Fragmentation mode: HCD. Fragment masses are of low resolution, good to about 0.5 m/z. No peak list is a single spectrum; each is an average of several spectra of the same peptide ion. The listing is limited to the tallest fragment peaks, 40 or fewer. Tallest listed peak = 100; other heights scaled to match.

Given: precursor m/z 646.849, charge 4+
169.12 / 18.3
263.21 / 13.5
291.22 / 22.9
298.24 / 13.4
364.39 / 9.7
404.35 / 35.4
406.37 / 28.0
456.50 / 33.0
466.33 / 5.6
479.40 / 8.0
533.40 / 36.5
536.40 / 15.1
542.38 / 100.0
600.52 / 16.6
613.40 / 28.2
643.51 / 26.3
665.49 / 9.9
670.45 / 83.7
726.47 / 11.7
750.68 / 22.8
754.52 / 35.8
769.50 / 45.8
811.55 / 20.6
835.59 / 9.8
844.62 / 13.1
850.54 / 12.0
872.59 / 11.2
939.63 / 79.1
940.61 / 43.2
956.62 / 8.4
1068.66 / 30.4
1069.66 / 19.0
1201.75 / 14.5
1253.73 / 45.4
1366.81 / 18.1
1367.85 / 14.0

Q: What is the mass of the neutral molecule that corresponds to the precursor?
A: (m/z − 1.00728) × 4 = 2583.367 Da.

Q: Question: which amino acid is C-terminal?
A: Lysine, i.e. K.

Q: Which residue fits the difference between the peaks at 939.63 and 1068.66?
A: The two peaks differ by 129.03; this matches glutamate (E), residue mass 129.04.

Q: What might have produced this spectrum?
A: QRHHVIGQYVIGQEGLVHELGSK (99%)

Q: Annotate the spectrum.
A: 542.38 b4-NH3, 670.45 y6, 939.63 y9, 769.50 y7, 1253.73 y12, 940.61 y9 isotope, 533.40 y5, 754.52 b6-NH3, 404.35 y4, 456.50 y13+++, 1068.66 y10, 291.22 y3, 811.55 b7-NH3, 1069.66 y10 isotope, 1366.81 y13, 1201.75 b10-NH3, 1367.85 y13 isotope, 956.62 b8

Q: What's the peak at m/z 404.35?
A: What appears at m/z 404.35 is y4, namely the last 4 residues (LGSK), charge 1+.